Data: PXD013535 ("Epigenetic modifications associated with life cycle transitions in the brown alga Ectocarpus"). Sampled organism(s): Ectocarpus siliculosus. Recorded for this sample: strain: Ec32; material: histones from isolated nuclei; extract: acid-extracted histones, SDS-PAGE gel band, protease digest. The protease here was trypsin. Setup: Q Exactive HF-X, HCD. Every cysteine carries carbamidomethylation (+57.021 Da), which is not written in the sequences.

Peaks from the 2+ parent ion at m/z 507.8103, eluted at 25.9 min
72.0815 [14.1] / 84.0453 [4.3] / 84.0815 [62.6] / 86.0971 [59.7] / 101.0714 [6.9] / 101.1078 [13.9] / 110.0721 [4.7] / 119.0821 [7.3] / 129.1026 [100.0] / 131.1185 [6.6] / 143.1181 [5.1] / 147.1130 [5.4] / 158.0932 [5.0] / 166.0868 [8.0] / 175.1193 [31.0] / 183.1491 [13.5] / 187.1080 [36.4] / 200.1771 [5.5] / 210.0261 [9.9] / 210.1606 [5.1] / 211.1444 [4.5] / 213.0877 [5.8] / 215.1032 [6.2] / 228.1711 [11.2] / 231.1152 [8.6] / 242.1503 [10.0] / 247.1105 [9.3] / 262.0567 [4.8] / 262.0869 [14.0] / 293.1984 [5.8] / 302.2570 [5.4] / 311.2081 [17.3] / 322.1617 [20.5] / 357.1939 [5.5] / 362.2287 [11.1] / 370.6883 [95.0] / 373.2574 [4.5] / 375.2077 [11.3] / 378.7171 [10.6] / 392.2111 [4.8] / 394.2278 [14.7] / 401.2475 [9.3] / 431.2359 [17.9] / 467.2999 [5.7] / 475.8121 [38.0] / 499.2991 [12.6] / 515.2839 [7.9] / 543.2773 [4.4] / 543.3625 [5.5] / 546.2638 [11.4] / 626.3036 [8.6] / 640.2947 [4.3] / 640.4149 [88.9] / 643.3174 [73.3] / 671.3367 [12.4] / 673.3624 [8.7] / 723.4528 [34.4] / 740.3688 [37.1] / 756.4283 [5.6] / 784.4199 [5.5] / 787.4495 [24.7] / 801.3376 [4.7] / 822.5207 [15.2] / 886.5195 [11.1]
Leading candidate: KVM(+15.99)PAVVVR [almost certain]
Chemical formula: C45H83N13O11S
Precursor mass error: +0.5 ppm
Bonds covered: 6 of 8
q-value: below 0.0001
Protein: 60S ribosomal protein L23 (Esi_0174_0048, D8LGN4)
Residues: 75-83
Taxon: Ectocarpus siliculosus
Observed mass: 1013.606 Da
Explained peaks:
ion	m/z
imm V	72.0815
imm K-NH3	84.0815
a1	101.1078
y1-NH3	158.0932
y1	175.1193
a2	200.1771
b2-H2O	210.1606
b2-NH3	211.1444
b2	228.1711
b3-CH4SO	311.2081
b3-H2O	357.1939
y7-CH4SO(2+)	362.2287
y3	373.2574
b3	375.2077
y7(2+)	394.2278
parent-CH4SO(2+)	475.8121
parent-NH3(2+)	499.2991
y5	543.3625
y6	640.4149
y7-CH4SO	723.4528
y7	787.4495
y8-CH4SO	822.5207
y8	886.5195